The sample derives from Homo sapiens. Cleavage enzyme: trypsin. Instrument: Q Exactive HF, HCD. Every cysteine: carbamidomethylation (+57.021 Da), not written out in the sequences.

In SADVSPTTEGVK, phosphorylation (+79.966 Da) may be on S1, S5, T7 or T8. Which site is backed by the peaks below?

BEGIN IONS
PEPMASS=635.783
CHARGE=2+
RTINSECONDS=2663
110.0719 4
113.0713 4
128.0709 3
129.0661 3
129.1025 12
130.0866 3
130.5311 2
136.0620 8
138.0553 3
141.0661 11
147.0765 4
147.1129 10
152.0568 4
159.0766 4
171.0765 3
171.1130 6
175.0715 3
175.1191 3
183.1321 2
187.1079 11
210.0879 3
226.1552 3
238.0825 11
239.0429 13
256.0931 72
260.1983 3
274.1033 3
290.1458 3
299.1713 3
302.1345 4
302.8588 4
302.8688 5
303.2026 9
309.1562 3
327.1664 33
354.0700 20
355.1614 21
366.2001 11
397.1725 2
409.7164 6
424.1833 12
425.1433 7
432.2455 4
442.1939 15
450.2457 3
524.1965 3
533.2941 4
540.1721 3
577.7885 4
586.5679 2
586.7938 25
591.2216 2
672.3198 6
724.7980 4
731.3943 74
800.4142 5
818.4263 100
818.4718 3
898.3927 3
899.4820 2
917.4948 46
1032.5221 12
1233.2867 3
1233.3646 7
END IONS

The modification is located at S1, i.e. S(ph)ADVSPTTEGVK. A modification at S1 accounts for b3 at 354.0700, y8 at 818.4263 and y9 at 917.4948, whereas one at S5 does not. Compatible with y7 at 731.3943, y8 at 818.4263 and y9 at 917.4948: S1. Not compatible: T7. For y7 at 731.3943, y8 at 818.4263 and y9 at 917.4948, S1 gives a match and placement on T8 gives none.

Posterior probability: 99%
Peak labels: 129.1025 = y1-H2O | 130.0866 = y1-NH3 | 141.0661 = b2-H3PO4 | 147.1129 = y1 | 187.1079 = internal VS | 239.0429 = b2 | 256.0931 = b3-H3PO4 | 302.1345 = internal DVS | 303.2026 = y3 | 354.0700 = b3 | 355.1614 = b4-H3PO4 | 366.2001 = y7^2+ | 409.7164 = y8^2+ | 432.2455 = y4 | 442.1939 = b5-H3PO4 | 450.2457 = y9-H2O^2+ | 533.2941 = y5 | 540.1721 = b5 | 586.7938 = prec-H3PO4^2+ | 731.3943 = y7 | 800.4142 = y8-H2O | 818.4263 = y8 | 899.4820 = y9-H2O | 917.4948 = y9 | 1032.5221 = y10